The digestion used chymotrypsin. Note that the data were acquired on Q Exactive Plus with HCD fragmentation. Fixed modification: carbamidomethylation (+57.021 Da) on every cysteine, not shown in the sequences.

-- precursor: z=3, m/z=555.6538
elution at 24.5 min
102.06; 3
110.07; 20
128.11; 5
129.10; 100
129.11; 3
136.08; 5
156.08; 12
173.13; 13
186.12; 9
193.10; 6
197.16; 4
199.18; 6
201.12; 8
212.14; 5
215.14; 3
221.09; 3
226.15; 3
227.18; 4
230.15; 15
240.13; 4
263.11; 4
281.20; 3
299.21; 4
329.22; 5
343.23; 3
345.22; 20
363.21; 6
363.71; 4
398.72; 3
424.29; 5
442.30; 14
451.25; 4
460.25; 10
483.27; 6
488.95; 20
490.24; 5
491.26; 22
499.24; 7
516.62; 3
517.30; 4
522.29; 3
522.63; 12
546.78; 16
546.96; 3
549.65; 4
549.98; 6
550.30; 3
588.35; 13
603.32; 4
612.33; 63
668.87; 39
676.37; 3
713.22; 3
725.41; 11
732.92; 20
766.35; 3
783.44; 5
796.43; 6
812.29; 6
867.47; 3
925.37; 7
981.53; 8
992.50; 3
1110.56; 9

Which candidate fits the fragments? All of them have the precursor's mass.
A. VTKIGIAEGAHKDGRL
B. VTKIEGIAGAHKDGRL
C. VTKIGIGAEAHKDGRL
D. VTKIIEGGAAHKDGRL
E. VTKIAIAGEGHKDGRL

D: VTKIIEGGAAHKDGRL. Count of matched b and y ions: 14 for A, 14 for B, 14 for C, 18 for D and 12 for E.

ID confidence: 99%
Marked peaks: 612.33 y12²⁺, 668.87 y13²⁺, 491.26 y10²⁺, 488.95 y14³⁺, 110.07 imm H, 732.92 y14²⁺, 345.22 y3, 546.78 y11-H2O²⁺, 230.15 int. TK, 442.30 b4, 588.35 y5, 173.13 a2, 522.63 y15³⁺, 725.41 y6, 460.25 y4, 1110.56 y11, 981.53 y10, 201.12 b2, 199.18 int. II-CO, 363.21 y6²⁺, 549.98 precursor-NH3³⁺, 796.43 y7, 424.29 b4-H2O, 329.22 b3, 212.14 int. TK-H2O, 783.44 y15²⁺, 549.65 precursor-H2O³⁺, 227.18 int. II, 603.32 y12-H2O²⁺, 343.23 int. TKI, 398.72 y7²⁺, 129.11 imm R, 102.06 imm E, 867.47 y8